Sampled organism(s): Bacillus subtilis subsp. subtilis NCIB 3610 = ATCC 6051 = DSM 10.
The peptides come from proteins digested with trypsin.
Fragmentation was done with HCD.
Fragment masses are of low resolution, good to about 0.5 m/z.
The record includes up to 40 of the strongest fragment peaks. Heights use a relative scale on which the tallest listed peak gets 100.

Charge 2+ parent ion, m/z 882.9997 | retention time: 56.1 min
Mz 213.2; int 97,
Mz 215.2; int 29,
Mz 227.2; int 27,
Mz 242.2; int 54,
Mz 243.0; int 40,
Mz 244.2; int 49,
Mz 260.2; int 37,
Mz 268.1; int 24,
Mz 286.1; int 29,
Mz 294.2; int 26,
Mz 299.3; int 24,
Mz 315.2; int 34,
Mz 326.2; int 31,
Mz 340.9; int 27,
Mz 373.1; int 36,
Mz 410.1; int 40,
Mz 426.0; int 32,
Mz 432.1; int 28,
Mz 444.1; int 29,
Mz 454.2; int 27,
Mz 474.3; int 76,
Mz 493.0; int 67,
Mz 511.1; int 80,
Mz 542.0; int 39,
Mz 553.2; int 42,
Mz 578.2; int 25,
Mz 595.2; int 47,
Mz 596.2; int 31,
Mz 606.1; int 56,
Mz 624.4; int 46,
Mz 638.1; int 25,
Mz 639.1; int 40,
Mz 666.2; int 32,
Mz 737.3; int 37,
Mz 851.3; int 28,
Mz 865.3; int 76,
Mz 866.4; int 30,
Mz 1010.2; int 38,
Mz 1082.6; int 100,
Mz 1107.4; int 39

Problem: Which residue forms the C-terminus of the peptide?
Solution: That is lysine (K).

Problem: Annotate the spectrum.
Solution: y2 +PK (244.2), y3 +A (315.2), y4 +E (444.1), y9 (1082.6), y9 2+ (542.0), b2 +LV (213.2), b3 +L (326.2), b4 +Q (454.2), y2-NH3 (227.2)

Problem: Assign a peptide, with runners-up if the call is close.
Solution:
* LVLQGTAPEWLLEAPK (99%)

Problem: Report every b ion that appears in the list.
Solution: b2, b3 and b4.